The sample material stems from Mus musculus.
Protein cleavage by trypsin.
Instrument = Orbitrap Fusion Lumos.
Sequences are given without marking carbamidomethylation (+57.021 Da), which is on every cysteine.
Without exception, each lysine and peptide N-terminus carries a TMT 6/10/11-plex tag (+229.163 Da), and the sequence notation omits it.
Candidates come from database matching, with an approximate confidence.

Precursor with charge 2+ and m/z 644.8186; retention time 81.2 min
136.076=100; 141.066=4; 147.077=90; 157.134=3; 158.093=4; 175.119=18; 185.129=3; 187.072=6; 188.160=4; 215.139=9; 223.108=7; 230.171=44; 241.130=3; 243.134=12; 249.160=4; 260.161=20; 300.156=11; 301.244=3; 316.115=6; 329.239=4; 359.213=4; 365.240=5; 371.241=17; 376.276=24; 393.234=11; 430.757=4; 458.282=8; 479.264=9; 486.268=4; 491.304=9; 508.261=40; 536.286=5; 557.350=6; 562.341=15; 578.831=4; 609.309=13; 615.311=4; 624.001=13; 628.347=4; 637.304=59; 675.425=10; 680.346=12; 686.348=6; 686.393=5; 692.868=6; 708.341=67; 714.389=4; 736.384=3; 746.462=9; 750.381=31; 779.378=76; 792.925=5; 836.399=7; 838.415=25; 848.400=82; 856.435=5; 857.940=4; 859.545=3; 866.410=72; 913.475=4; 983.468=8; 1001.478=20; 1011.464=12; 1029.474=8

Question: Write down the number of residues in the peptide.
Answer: Peptide length = 9 residues.

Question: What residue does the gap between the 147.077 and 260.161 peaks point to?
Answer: That is a gap of 113.084, so it matches leucine or isoleucine (L/I) (residue mass 113.084).

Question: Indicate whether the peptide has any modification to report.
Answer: Nope.

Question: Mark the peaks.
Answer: 147.08 is y1 +Q, 260.16 is y2 +I, 393.23 is b1 +Y, 508.26 is b2 +D, 637.30 is b3 +E, 708.34 is b4 +A, 779.38 is b5 +A, 866.41 is b6 +S, 1029.47 is b7 +Y, 243.13 is y2-NH3, 848.40 is b6-H2O, 1011.46 is b7-H2O, 365.24 is a1, 609.31 is a3, 680.35 is a4, 838.42 is a6, 1001.48 is a7, 316.12 is internal DEA, 136.08 is imm. Y, 230.17 is whole tag

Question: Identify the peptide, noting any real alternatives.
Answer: YDEAASYIQ
Conf.: 99%
Competing matches: none

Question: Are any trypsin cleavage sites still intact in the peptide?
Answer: None.

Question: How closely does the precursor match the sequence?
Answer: theoretical_mz=644.8166; error=+3.1 ppm.

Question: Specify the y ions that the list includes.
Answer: y1 and y2.